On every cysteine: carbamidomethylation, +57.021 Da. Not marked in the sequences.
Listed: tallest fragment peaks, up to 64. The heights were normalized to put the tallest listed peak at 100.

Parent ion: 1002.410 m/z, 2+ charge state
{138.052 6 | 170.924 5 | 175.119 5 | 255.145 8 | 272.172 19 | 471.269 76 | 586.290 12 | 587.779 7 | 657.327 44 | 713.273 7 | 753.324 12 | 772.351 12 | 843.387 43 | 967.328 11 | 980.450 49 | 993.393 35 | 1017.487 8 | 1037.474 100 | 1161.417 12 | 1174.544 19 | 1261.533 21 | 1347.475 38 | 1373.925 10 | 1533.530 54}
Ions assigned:
y1+ +R: 175.12
y2+ +P: 272.17
y4+ +AQ: 471.27
y5+ +D: 586.29
y6+ +A: 657.33
y7+ +D: 772.35
y8+ +A: 843.39
y9+ +H: 980.45
y10+ +G: 1037.47
y11+ +H: 1174.54
y11++: 587.78
y14++ +EDS: 753.32
b8+: 967.33
b10+ +GH: 1161.42
b12+ +AD: 1347.48
b14+ +AD: 1533.53
y2-NH3+: 255.15
precursor-H2O++: 993.39
Suggested sequence: GYYDEDSHGHADADAQPR [0.99]
Modifications: none | Explained intensity: 91% | Taxon: Sordaria macrospora | Neutral mass: 2002.805 Da | Order not fixed by the main ion series: G1-D4, E5-S7, A15-Q16

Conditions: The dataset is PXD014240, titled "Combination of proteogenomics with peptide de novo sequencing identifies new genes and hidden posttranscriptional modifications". The sample was prepared from Sordaria macrospora. Experimental condition: strain: R19027 (wild type); genotype: wild type; genome: PRJNA391581; material: mycelium; time: 7 days; medium: BMM liquid medium; method: trypsin digestion, pH 8. The digesting enzyme was trypsin.